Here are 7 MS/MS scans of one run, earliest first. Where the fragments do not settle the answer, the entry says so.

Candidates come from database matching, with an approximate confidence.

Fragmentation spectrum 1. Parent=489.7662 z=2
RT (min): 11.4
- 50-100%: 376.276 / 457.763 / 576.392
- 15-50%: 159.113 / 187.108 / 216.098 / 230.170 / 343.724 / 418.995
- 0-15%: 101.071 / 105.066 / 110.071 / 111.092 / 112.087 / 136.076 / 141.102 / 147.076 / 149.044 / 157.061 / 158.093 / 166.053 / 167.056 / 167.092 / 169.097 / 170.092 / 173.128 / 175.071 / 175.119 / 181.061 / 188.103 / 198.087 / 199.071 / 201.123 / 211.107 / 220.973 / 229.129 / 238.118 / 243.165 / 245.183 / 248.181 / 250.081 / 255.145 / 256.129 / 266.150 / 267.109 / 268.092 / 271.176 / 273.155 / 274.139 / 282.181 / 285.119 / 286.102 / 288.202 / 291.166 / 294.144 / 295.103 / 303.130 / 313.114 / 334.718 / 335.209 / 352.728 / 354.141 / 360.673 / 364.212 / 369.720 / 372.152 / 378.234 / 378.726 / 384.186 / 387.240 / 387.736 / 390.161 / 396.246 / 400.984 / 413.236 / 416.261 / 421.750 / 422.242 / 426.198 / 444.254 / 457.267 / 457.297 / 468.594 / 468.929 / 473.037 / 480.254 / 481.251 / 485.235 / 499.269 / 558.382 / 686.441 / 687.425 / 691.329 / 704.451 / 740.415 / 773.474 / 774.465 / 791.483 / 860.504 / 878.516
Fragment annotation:
175.119  y1 +R
288.202  y2 +L
416.261  y4 +GA
266.150  y5(2+) +N[Deamidated]
691.329  b5
158.093  y1-17
271.176  y2-17
499.269  b3-64
740.415  b6-64
457.763  parent-64(2+)
481.251  parent-17(2+)
112.087  Imm-R-17
230.170  whole tag
Interpretation: [TMT6plex]-AM[Oxidation]N[Deamidated]GALR, about even, 45% or anything else, about even, 55%

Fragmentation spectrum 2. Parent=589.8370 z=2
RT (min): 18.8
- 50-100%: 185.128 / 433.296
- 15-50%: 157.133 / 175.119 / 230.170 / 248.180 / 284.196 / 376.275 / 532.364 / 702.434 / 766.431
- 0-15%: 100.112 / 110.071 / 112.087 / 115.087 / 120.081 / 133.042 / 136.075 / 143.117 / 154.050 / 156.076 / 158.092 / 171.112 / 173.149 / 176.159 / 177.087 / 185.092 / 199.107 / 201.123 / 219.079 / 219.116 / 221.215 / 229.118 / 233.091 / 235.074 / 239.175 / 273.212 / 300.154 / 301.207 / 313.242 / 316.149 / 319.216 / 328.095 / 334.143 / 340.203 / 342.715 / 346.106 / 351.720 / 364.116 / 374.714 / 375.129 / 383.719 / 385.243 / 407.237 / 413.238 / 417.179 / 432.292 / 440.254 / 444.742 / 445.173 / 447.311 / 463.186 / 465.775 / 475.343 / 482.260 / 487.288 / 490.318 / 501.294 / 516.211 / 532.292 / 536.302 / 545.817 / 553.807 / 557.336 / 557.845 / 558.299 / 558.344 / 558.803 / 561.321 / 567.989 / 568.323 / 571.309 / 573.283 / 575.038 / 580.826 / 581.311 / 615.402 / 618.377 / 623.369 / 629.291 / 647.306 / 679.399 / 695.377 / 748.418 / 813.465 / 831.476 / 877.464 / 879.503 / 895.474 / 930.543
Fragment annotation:
376.275  y1 +K[TMT6plex]
433.296  y2 +G
532.364  y3 +V
679.399  y4 +M[Oxidation]
340.203  y4(2+)
766.431  y5 +S
383.719  y5(2+)
895.474  y6 +E
185.128  b2 +IA
284.196  b3 +V
413.238  b4 +E
647.306  b6 +SM[Oxidation]
615.402  y4-64
702.434  y5-64
748.418  y5-18
351.720  y5-64(2+)
374.714  y5-18(2+)
831.476  y6-64
877.464  y6-18
930.543  y7-64
482.260  b5-18
629.291  b6-18
157.133  a2
385.243  a4
580.826  parent-18(2+)
143.117  internal AV-28
171.112  internal AV
201.123  internal VE-28
229.118  internal VE
235.074  internal SM[Oxidation]
300.154  internal AVE
316.149  internal VES
334.143  internal SM[Oxidation]V
346.106  internal ESM[Oxidation]-18
364.116  internal ESM[Oxidation]
463.186  internal VESM[Oxidation]
230.170  whole tag
Interpretation: IAVESM[Oxidation]VGK[TMT6plex], almost certain, 99%

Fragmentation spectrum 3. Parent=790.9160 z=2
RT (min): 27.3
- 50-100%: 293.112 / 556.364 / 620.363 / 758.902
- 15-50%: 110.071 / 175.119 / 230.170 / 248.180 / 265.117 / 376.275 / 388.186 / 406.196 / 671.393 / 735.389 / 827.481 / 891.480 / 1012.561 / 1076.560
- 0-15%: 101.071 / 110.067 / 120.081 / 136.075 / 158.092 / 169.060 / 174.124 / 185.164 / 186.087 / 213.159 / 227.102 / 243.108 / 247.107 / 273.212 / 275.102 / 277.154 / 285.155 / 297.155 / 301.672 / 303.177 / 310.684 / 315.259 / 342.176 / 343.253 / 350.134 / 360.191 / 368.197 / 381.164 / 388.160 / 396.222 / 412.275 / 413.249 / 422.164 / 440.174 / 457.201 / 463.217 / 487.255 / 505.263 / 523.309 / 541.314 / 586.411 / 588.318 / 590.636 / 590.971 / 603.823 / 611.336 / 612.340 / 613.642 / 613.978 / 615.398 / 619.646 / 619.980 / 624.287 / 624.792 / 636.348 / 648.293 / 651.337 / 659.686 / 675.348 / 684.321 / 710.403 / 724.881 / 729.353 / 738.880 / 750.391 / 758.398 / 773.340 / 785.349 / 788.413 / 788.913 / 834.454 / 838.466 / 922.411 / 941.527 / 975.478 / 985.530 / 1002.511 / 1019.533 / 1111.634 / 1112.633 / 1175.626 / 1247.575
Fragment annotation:
376.275  y1 +K[TMT6plex]
523.309  y2 +M[Oxidation]
620.363  y3 +P
735.389  y4 +D
834.454  y5 +V
891.480  y6 +G
1019.533  y7 +Q
1076.560  y8 +G
1175.626  y9 +V
588.318  y9(2+)
293.112  b2 +EY
406.196  b3 +L
505.263  b4 +V
556.364  y3-64
671.393  y4-64
827.481  y6-64
1002.511  y7-17
1012.561  y8-64
1111.634  y9-64
636.348  y10-17(2+)
275.102  b2-18
388.186  b3-18
487.255  b4-18
729.353  b7-18
265.117  a2
158.092  internal GQ-28
185.164  internal LV-28
186.087  internal GQ
213.159  internal LV
243.108  internal GQG
277.154  internal YL
285.155  internal VGQ
342.176  internal VGQG
101.071  Imm-Q
136.075  Imm-Y
230.170  whole tag
1112.633  y9-64 M+1
Interpretation: EYLVGQGVDPM[Oxidation]K[TMT6plex], almost certain, 99%
Species: Oceanidesulfovibrio marinus

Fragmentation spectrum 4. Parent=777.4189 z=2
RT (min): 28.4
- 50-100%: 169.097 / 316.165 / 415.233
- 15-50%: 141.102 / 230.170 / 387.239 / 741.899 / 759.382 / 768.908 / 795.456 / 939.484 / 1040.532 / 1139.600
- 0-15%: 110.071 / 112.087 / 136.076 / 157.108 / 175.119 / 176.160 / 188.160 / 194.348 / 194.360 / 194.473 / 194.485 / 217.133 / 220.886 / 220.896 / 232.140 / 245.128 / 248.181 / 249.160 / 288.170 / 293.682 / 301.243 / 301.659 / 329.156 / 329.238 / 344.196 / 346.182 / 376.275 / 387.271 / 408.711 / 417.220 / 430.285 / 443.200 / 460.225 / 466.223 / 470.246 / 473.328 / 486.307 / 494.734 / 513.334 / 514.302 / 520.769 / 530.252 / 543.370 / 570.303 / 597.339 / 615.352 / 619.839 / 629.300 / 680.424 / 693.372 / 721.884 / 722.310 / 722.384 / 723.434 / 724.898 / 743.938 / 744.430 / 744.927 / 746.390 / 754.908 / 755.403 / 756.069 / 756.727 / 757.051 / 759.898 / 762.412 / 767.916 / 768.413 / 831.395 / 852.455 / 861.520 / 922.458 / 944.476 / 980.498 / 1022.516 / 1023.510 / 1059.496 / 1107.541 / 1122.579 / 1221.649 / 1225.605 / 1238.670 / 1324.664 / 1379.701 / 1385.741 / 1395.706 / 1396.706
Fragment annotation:
175.119  y1 +R
387.271  y3 +IV
759.382  y6 +PC[Carbamidomethyl]N[Deamidated]
1225.605  y10
329.238  b1 +[TMT6plex]-V
430.285  b2 +T
543.370  b3 +I
680.424  b4 +H
795.456  b5 +D
157.108  y1-18
301.243  a1
768.413  parent-18(2+)
768.908  parent-17(2+)
110.071  Imm-H
112.087  Imm-R-17
230.170  whole tag
Interpretation: [TMT6plex]-VTIHDPC[Carbamidomethyl]N[Deamidated]IVR, about even, 45% or anything else, about even, 55%

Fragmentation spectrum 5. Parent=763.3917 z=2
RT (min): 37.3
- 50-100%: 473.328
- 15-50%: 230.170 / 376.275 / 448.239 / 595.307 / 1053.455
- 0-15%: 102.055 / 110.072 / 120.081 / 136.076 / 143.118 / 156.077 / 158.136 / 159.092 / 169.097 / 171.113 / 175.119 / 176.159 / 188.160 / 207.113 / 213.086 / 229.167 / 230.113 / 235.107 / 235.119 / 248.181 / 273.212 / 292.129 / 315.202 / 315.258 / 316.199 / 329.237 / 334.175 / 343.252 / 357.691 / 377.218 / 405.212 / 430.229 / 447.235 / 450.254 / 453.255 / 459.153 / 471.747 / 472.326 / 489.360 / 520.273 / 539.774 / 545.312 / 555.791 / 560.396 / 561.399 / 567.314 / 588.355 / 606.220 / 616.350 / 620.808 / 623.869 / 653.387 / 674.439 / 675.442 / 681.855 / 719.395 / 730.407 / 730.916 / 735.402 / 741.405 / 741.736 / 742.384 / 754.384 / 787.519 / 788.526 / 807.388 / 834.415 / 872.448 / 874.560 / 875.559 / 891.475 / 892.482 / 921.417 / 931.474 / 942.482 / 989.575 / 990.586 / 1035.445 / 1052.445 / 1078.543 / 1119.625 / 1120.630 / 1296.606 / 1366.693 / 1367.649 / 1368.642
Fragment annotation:
376.275  y1 +K[TMT6plex]
473.328  y2 +P
588.355  y3 +D
719.395  y4 +M
834.415  y5 +D
931.474  y6 +P
1078.543  y7 +F
539.774  y7(2+)
448.239  b1 +[TMT6plex]-W[Dioxidation]
595.307  b2 +F
807.388  b4 +PD
1053.455  b6 +MD
1035.445  b6-18
567.314  a2
754.384  parent-18(2+)
213.086  internal PD
459.153  internal PDMD
120.081  Imm-F
159.092  Imm-W
230.170  whole tag
Interpretation: [TMT6plex]-W[Dioxidation]FPDMDPK[TMT6plex], highly likely, 90%

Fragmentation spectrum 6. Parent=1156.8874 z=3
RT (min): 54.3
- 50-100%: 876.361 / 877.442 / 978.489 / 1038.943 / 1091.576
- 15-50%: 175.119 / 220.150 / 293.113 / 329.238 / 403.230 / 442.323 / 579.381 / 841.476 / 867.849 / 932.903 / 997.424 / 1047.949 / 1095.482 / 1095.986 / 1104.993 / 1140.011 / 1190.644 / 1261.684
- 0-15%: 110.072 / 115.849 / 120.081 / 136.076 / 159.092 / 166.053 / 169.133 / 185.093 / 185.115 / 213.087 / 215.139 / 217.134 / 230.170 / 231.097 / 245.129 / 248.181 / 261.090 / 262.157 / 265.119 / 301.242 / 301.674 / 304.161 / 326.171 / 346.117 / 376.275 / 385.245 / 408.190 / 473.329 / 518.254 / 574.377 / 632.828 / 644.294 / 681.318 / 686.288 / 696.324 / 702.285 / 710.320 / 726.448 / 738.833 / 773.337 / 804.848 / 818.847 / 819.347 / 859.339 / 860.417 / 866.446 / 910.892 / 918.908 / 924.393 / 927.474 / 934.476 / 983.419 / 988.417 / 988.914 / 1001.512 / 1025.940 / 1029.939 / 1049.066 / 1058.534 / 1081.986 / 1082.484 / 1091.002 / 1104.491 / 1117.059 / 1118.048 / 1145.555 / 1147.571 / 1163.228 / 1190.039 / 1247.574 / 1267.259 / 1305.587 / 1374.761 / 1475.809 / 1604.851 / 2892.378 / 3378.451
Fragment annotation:
175.119  y1 +R
304.161  y2 +E
403.230  y3 +V
518.254  y4 +D
681.318  y5 +Y
877.442  y7 +PV
978.489  y8 +T
1091.576  y9 +L
1190.644  y10 +V
1261.684  y11 +A
1374.761  y12 +L
1475.809  y13 +T
1604.851  y14 +E
329.238  b1 +[TMT6plex]-V
442.323  b2 +L
579.381  b3 +H
726.448  b4 +F
841.476  b5 +D
1001.512  b6 +C[Carbamidomethyl]
1058.534  b7 +G
1145.555  b8 +S
1305.587  b9 +C[Carbamidomethyl]
710.320  b10(2+) +N
738.833  b11(2+) +G
818.847  b12(2+) +C[Carbamidomethyl]
876.361  b13(2+) +D
932.903  b14(2+) +I
997.424  b15(2+) +E
1047.949  b16(2+) +T
1104.491  b17(2+) +L
1140.011  b18(2+) +A
860.417  y7-17
644.294  b9-18(2+)
867.849  b13-17(2+)
924.393  b14-17(2+)
988.417  b15-18(2+)
988.914  b15-17(2+)
1038.943  b16-18(2+)
1095.482  b17-18(2+)
1095.986  b17-17(2+)
301.242  a1
213.087  internal ET-18
215.139  internal TL
231.097  internal ET
385.245  internal TLAV
110.072  Imm-H
120.081  Imm-F
136.076  Imm-Y
230.170  whole tag
819.347  b12(2+) M+1
1104.993  b17(2+) M+1
Interpretation: [TMT6plex]-VLHFDC[Carbamidomethyl]GSC[Carbamidomethyl]NGC[Carbamidomethyl]DIETLAVLTPVYDVER, almost certain, 99%
Species: Oceanidesulfovibrio marinus
Peptide ends: one end was not made by the enzyme

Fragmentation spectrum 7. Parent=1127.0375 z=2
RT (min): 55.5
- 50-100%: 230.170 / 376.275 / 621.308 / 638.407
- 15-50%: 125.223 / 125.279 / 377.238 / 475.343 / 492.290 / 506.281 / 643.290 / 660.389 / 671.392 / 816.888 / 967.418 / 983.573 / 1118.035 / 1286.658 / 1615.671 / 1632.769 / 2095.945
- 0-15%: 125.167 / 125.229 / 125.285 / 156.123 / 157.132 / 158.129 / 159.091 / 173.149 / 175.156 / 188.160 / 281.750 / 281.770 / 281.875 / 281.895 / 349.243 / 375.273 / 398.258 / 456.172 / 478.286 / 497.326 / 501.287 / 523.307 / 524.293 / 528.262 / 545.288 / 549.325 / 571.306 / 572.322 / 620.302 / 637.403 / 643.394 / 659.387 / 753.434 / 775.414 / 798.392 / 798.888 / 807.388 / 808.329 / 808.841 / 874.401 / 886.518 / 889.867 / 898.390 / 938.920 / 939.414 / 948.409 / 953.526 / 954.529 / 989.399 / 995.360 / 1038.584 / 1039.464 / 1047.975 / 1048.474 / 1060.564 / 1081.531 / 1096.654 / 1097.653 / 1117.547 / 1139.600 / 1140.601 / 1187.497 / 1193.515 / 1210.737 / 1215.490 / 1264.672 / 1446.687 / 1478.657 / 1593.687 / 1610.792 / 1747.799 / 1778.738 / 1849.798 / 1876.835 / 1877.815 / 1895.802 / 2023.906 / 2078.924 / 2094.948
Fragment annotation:
376.275  y1 +K[TMT6plex]
475.343  y2 +V
638.407  y3 +Y
775.414  y4 +D[Cation:Na]
1060.564  y6 +WV
1286.658  y8 +PE
1446.687  y9 +C[Carbamidomethyl]
1632.769  y10 +W
816.888  y10(2+)
1747.799  y11 +D
874.401  y11(2+)
1876.835  y12 +E
938.920  y12(2+)
377.238  b1 +[TMT6plex]-F
506.281  b2 +E
621.308  b3 +D
807.388  b4 +W
967.418  b5 +C[Carbamidomethyl]
1193.515  b7 +PE
1478.657  b9 +WV
1615.671  b10 +D[Cation:Na]
1778.738  b11 +Y
1877.815  b12 +V
349.243  a1
478.286  a2
1849.798  a12
1118.035  parent-18(2+)
159.091  Imm-W
230.170  whole tag
Interpretation: [TMT6plex]-FEDWC[Carbamidomethyl]PEWVDYVK[TMT6plex] + a sodium ion in place of a proton (+21.982 Da) (site open), highly likely, 90%
Species: Oceanidesulfovibrio marinus

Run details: The sample was obtained from Oceanidesulfovibrio marinus. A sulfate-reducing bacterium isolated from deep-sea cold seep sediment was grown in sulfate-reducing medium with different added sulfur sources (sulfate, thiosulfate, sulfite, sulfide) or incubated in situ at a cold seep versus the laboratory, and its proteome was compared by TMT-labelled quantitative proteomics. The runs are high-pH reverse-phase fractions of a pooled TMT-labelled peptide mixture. Recorded for this sample: run type: fraction series; strain: CS1; material: cells. Proteins were digested with trypsin. The peptide ions were fragmented by HCD; the mass spectrometer was Q Exactive Plus.